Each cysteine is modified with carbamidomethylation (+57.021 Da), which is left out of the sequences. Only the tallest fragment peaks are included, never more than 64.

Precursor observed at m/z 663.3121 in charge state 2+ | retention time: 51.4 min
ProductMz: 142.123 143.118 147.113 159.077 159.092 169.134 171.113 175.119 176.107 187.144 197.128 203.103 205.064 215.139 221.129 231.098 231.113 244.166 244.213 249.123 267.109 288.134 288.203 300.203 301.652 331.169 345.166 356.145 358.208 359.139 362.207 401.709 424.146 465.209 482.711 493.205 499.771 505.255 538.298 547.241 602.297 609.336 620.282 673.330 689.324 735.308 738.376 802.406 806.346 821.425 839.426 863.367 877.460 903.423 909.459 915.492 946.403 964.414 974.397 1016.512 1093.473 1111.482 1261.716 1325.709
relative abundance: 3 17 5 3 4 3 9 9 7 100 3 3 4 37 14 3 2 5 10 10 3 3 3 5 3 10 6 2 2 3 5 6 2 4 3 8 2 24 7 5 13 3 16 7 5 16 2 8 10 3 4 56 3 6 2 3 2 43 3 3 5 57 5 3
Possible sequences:
1. TIFTGADDGCIR	0.99
Elemental formula: C55H88N16O20S
Theoretical neutral mass: 1324.6082 Da
Share of listed intensity explained: 67%
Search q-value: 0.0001
Observed mass: 1324.610 Da
Order not shown by the fragments: T1-I2, G9-C10
Marked peaks:
159.08: int(TG)
175.12: y1
187.14: a2
197.13: b2-H2O
215.14: b2
221.13: int(FT-CO)
231.11: int(FT-H2O)
249.12: int(FT)
288.20: y2
362.21: b3
482.71: y9++
505.26: y4
547.24: y10-H2O++
620.28: y5
735.31: y6
806.35: y7
863.37: y8
946.40: y9-H2O
964.41: y9
1093.47: y10-H2O
1111.48: y10

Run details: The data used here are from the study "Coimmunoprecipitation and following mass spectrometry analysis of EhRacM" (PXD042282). Origin (species): Entamoeba histolytica HM-1:IMSS. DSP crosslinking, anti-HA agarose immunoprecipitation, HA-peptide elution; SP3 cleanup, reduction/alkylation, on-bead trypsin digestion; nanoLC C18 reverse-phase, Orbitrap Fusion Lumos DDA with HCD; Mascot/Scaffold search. Conditions of this sample: strain: HM-1:IMSS; material: trophozoites; genotype: empty vector (pEhEx-HA mock); treatment: DSP crosslinking; medium: BIS medium; extract: anti-HA co-immunoprecipitation eluate. Proteins were subjected to digestion with trypsin. Acquisition instrument: Orbitrap Fusion Lumos.